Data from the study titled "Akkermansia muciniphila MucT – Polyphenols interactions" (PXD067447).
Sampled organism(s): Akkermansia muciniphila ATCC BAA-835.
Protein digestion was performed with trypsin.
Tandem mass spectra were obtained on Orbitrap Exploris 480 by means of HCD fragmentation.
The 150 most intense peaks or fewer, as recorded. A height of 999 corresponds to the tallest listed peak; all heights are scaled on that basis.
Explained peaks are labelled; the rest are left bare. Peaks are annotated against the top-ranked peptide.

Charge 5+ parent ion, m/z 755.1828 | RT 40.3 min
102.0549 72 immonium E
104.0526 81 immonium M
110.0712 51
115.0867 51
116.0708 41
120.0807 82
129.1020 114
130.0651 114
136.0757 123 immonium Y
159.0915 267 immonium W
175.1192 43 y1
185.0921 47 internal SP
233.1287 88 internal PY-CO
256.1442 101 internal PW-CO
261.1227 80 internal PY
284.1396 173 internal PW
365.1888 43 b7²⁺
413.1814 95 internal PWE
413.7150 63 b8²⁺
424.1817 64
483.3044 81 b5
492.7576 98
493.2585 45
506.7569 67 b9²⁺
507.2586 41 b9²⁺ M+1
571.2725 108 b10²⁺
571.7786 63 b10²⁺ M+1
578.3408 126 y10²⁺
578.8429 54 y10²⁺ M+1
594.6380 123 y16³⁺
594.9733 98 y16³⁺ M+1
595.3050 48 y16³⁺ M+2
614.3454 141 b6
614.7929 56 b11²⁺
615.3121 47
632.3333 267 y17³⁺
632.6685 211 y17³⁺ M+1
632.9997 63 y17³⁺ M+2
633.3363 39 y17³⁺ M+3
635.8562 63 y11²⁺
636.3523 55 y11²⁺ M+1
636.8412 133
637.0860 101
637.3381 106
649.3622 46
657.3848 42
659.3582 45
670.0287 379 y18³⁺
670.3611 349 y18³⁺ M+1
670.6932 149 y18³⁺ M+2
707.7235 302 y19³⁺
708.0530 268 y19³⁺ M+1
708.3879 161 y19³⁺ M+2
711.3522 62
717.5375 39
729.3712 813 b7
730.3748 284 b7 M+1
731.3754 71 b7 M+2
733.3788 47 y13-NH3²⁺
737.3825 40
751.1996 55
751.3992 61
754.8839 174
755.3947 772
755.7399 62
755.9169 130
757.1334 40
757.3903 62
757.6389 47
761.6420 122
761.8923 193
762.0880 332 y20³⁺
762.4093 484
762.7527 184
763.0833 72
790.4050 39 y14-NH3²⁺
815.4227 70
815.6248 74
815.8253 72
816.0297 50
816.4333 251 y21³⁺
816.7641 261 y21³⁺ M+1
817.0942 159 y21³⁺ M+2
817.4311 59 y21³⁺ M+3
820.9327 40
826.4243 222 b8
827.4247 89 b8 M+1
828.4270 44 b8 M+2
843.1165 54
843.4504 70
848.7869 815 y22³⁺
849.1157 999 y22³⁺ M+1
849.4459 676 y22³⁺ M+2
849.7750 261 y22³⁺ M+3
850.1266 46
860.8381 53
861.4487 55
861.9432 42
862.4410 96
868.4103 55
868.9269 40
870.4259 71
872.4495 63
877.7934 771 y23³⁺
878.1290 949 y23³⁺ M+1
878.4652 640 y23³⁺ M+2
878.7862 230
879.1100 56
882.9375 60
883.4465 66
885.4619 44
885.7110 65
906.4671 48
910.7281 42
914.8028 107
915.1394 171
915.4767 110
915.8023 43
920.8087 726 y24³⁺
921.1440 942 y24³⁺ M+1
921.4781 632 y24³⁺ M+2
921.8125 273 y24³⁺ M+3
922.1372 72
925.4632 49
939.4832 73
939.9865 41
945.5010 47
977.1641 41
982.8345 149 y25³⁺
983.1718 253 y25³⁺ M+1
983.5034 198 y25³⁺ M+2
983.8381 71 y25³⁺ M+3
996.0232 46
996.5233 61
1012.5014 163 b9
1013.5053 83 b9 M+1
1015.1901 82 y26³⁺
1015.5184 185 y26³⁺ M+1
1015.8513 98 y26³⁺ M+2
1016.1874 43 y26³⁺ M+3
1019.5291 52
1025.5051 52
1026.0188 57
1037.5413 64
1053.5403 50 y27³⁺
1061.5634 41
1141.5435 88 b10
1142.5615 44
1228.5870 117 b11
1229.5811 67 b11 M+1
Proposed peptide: GRVGLMDPWESPYYIILNANPDDRTPRVQVGSR
Match confidence: probable, 90%
Calculated monoisotopic mass: 3770.8951 Da
Protein: Prepilin-type N-terminal cleavage/methylation domain-containing protein (Amuc_0745, B2UQ46)
Precursor neutral mass: 3770.878 Da